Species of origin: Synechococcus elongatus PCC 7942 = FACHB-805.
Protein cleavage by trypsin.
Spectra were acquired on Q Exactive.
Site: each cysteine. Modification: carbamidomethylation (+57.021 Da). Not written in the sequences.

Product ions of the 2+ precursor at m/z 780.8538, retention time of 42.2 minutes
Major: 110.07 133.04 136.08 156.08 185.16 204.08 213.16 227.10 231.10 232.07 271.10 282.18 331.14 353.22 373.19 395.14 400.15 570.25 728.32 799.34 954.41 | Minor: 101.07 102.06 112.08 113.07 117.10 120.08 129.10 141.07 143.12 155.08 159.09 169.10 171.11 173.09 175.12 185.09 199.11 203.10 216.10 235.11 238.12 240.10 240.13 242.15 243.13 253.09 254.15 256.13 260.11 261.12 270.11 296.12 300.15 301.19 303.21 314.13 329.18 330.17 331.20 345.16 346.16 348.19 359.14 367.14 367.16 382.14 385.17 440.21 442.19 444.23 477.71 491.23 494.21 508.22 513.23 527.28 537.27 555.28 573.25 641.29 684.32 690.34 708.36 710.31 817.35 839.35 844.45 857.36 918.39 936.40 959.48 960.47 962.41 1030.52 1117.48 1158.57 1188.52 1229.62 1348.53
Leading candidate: IVCAYPESAGLEDH
Assignment confidence: almost certain
Mods: only the fixed ones; Monoisotopic mass: 1559.6926 Da; Matched intensity: 70%; Organism: Synechococcus elongatus; Specificity: one end was not made by the enzyme; Order not fixed by the main ion series: I1-V2
Ions assigned:
102.06,immonium E
110.07,immonium H
133.04,immonium C(cam)
136.08,immonium Y
143.12,int. GL-28
156.08,y1
171.11,int. GL
185.16,a2
199.11,int. PE-28
204.08,int. CA-28
213.16,b2
216.10,int. SAG
227.10,int. PE
232.07,int. CA
235.11,int. AY
242.15,int. AGL
243.13,int. LE
253.09,y2-18
260.11,int. VC
261.12,int. YP
271.10,y2
296.12,int. PES-18
300.15,int. GLE
314.13,int. PES
329.18,int. SAGL
331.14,int. VCA
373.19,b3
382.14,y3-18
385.17,int. PESA
395.14,int. CAY
400.15,y3
442.19,int. PESAG
444.23,b4
477.71,y9(2+)
494.21,int. VCAY
513.23,y4
555.28,int. PESAGL
570.25,y5
641.29,y6
710.31,y7-18
728.32,y7
839.35,y8-18
857.36,y8
936.40,y9-18
954.41,y9
1117.48,y10
1188.52,y11